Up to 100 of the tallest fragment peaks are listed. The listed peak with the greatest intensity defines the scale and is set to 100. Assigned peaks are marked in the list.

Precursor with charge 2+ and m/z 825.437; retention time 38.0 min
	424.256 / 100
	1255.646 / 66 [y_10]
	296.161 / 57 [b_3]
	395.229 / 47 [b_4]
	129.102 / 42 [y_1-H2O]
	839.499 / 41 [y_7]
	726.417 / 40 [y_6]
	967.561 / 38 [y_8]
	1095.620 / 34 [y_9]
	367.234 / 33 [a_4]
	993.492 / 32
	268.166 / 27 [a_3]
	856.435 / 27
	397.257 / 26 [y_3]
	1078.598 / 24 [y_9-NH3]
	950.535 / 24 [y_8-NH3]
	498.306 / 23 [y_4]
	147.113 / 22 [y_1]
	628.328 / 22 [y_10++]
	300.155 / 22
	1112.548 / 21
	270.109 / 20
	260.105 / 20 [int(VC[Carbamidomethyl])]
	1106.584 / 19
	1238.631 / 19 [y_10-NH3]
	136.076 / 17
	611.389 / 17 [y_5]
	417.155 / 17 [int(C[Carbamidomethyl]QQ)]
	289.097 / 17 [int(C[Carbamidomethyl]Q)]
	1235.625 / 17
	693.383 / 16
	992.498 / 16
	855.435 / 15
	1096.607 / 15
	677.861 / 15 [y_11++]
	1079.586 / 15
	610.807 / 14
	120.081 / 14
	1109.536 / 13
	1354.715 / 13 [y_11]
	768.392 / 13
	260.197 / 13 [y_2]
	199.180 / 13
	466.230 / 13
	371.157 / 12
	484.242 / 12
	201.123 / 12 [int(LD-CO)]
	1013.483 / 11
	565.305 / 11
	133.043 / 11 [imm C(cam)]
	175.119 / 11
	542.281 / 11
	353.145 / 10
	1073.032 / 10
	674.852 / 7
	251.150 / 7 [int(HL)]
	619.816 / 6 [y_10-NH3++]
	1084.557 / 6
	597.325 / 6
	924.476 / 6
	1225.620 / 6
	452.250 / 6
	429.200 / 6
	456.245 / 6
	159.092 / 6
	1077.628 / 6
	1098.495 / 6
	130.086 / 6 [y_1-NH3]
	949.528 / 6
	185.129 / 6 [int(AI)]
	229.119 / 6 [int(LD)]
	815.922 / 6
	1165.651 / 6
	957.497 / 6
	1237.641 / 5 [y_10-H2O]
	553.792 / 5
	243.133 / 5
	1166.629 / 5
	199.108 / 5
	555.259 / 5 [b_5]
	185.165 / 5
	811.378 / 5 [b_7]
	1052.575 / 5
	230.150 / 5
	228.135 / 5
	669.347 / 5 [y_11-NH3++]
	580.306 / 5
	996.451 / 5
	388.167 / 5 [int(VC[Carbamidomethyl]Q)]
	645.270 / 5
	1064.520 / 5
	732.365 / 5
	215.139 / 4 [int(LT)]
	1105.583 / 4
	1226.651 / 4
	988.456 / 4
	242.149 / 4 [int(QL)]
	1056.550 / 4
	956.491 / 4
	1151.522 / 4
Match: [Gln->pyro-Glu]-QAIVC[Carbamidomethyl]QQLDLTHLK (prob. 99%)
Monoisotopic mass: 1648.8607 Da
Protein's organism: Homo sapiens
Residues the ladder does not order: Q1-I3

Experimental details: organism=Homo sapiens. Recorded for this sample: run type: fraction series; strain: Hep3B; material: cells; health: hepatocellular carcinoma; method: Q Exactive, data-dependent LC-MS/MS; fraction: fraction 9. How were the ions fragmented? By HCD.